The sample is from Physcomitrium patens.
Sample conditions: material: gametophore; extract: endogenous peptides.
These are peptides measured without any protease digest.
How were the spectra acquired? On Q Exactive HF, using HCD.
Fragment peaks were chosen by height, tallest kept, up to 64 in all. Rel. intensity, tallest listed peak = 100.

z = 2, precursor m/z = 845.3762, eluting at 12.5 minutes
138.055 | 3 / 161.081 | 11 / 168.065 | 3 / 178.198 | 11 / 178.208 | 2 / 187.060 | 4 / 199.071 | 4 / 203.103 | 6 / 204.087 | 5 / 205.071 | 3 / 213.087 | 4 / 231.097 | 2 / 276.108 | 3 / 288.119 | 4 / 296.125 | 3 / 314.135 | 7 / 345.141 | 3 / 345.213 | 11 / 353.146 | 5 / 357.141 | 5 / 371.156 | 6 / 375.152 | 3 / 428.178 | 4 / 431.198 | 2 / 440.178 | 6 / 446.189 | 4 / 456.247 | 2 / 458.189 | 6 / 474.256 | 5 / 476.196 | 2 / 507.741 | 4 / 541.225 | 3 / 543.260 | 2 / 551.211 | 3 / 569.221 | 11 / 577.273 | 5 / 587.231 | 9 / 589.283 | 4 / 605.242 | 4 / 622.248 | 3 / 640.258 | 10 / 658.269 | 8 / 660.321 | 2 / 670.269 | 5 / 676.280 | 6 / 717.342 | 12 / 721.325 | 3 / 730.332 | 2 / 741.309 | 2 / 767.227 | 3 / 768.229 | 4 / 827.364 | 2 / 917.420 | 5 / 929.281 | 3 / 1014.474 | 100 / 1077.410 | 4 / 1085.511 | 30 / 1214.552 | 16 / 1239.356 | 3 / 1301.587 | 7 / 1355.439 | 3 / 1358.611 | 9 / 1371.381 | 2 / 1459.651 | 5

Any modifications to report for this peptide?
No, there is none to report.

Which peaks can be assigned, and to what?
  345.213 y(3) +PTK
  474.256 y(4) +E
  589.283 y(5) +D
  660.321 y(6) +A
  717.342 y(7) +G
  917.420 y(9) +AE
  1014.474 y(10) +P
  507.741 y(10)²⁺
  1085.511 y(11) +A
  543.260 y(11)²⁺
  1214.552 y(12) +E
  1301.587 y(13) +S
  1358.611 y(14) +G
  1459.651 y(15) +T
  730.332 y(15)²⁺
  231.097 b(2) +ET
  476.196 b(5) +TGS
  605.242 b(6) +E
  676.280 b(7) +A
  456.247 y(4)-H2O
  721.325 y(15)-H2O²⁺
  213.087 b(2)-H2O
  314.135 b(3)-H2O
  371.156 b(4)-H2O
  458.189 b(5)-H2O
  587.231 b(6)-H2O
  658.269 b(7)-H2O
  203.103 a(2)
  288.119 int. SEA
  345.141 int. GSEA
  375.152 int. TGSE
  541.225 int. PAEGAD

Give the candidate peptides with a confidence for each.
  ETTGSEAPAEGADEPTK 0.99

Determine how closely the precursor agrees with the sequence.
The theoretical m/z is 845.3761, which gives an error of +0.1 ppm.